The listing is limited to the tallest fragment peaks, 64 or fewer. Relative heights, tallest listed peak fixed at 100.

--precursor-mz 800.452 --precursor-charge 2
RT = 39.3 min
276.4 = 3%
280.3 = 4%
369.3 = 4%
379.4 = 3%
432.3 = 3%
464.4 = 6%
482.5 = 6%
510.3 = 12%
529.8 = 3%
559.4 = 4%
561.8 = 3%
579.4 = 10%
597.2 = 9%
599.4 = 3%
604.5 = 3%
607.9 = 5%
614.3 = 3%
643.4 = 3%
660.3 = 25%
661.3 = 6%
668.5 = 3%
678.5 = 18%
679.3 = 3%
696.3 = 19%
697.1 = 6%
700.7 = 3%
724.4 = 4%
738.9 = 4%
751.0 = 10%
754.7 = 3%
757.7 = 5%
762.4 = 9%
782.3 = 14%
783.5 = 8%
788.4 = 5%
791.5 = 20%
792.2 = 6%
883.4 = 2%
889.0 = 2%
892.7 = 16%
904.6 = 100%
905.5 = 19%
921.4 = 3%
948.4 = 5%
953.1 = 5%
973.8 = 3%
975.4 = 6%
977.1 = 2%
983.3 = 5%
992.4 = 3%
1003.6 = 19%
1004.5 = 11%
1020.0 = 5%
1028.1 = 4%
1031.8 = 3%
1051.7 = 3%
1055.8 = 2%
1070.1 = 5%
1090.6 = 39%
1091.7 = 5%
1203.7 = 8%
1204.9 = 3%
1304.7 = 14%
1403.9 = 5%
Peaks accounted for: 432.3 y4, 660.3 y6 +DL, 904.6 y8 +PF, 1003.6 y9 +V, 1090.6 y10 +S, 1203.7 y11 +L, 1304.7 y12 +T, 1403.9 y13 +V, 751.0 y14++ +P, 510.3 b5, 597.2 b6 +S, 696.3 b7 +V, 643.4 y6-NH3, 379.4 b4-H2O, 579.4 b6-H2O, 678.5 b7-H2O, 369.3 a4, 668.5 a7, 791.5 p-H2O++, 661.3 y6 13C, 679.3 b7-H2O 13C, 905.5 y8 13C, 1004.5 y9 13C, 1091.7 y10 13C, 1204.9 y11 13C
Rank 1: VPVTLSVPFDLDGLK
Match confidence: 99%
Modifications: none
Molecular formula: C75H122N16O22
Calculated monoisotopic mass: 1598.8920 Da
Explained intensity: 67%
Backbone bonds with an ion: 9 of 14
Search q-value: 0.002
Order not fixed by the main ion series: P8-F9, D10-L11, D12-K15

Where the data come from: Shotgun metaproteomics and 16S rRNA gene sequencing were used to identify pathways and key microorganisms in anaerobic conversion of long-chain fatty acids by bioreactor sludge communities. Communities degrading saturated (stearate) and unsaturated (oleate) fatty acids were compared; this dataset holds gel fractions of the oleate-grown sludge. Enzyme used for proteolysis: trypsin. Fragmentation was done with CID. Low-resolution MS/MS; allow 0.5 m/z on fragment masses.